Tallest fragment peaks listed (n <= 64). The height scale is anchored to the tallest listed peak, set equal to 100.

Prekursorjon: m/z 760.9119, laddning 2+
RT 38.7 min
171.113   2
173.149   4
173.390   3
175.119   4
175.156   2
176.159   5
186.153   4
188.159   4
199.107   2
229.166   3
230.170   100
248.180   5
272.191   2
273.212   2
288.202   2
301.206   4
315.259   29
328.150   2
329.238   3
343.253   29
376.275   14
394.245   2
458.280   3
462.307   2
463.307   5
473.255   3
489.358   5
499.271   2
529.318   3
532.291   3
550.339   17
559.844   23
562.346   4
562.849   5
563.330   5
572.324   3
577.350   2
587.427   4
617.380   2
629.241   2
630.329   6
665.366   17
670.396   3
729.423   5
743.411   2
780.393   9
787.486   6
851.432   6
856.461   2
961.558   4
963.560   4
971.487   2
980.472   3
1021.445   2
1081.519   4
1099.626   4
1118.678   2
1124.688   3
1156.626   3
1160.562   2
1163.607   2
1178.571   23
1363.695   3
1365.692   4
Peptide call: [+229.1629]-IPTEADDSSK[+229.1629]
P(correct): 0.99
Modifications: a TMT 6/10/11-plex tag on the N-terminus and a TMT 6/10/11-plex tag on K10; Chemical formula: C59[13C]8H111N13[15N]2O24; Share of listed intensity explained: 61%; Cleavages seen: 9 of 9; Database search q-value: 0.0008; Protein: Ubiquitin carboxyl-terminal hydrolase 7 (Usp7, Q9VYQ8); Location: 272-281; Measured neutral mass: 1519.809 Da; Residues whose order the peaks leave open: none
Labelled peaks:
171.113   2 (n/a)
173.149   4 (n/a)
173.390   3 (n/a)
175.119   4 (n/a)
175.156   2 (n/a)
176.159   5 (n/a)
186.153   4 (n/a)
188.159   4 (n/a)
199.107   2 (n/a)
229.166   3 (n/a)
230.170   100 (tag ion)
248.180   5 (n/a)
272.191   2 (n/a)
273.212   2 (n/a)
288.202   2 (n/a)
301.206   4 (n/a)
315.259   29 (a1)
328.150   2 (internal-PTE)
329.238   3 (n/a)
343.253   29 (b1)
376.275   14 (y1)
394.245   2 (n/a)
458.280   3 (n/a)
462.307   2 (n/a)
463.307   5 (y2)
473.255   3 (n/a)
489.358   5 (n/a)
499.271   2 (n/a)
529.318   3 (n/a)
532.291   3 (n/a)
550.339   17 (y3)
559.844   23 (n/a)
562.346   4 (n/a)
562.849   5 (n/a)
563.330   5 (n/a)
572.324   3 (n/a)
577.350   2 (n/a)
587.427   4 (n/a)
617.380   2 (n/a)
629.241   2 (internal-PTEADD)
630.329   6 (n/a)
665.366   17 (y4)
670.396   3 (b4)
729.423   5 (n/a)
743.411   2 (n/a)
780.393   9 (y5)
787.486   6 (n/a)
851.432   6 (y6)
856.461   2 (b6)
961.558   4 (n/a)
963.560   4 (n/a)
971.487   2 (b7)
980.472   3 (y7)
1021.445   2 (n/a)
1081.519   4 (y8)
1099.626   4 (n/a)
1118.678   2 (n/a)
1124.688   3 (n/a)
1156.626   3 (n/a)
1160.562   2 (y9-H2O)
1163.607   2 (n/a)
1178.571   23 (y9)
1363.695   3 (n/a)
1365.692   4 (n/a)

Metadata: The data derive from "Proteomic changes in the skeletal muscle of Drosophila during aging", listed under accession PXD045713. The sample under study is from Drosophila melanogaster. Experimental condition: run type: fraction series; strain: w1118; material: thorax (skeletal muscle), male; mixed conditions: age 1 week and 8 weeks; fraction: 8. The proteins underwent trypsin digestion. Fragmentation by HCD; spectra measured on Orbitrap Fusion.